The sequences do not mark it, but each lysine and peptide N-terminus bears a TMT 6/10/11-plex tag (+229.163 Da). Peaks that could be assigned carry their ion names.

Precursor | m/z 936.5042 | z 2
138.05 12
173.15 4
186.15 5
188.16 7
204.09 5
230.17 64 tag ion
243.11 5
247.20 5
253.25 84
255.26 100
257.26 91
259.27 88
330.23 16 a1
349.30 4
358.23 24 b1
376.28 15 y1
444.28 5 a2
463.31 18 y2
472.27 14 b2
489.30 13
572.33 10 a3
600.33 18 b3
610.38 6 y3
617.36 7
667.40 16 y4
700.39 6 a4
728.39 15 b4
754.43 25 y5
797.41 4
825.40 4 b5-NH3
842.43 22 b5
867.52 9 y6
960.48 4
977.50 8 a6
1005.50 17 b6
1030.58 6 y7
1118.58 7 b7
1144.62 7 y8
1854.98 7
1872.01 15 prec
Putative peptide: QNQQNYLSGFSK
Match confidence: 0.99
Other contenders: none in contention
Bonds covered: 11 of 11 | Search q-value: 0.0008 | Precursor neutral mass: 1870.994 Da | Order not fixed by the main ion series: none

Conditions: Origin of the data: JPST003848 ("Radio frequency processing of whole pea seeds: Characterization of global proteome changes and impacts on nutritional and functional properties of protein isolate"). Material from Lathyrus oleraceus subsp. oleraceus was analysed. The enzyme used for digestion was trypsin. Data were collected on Q Exactive.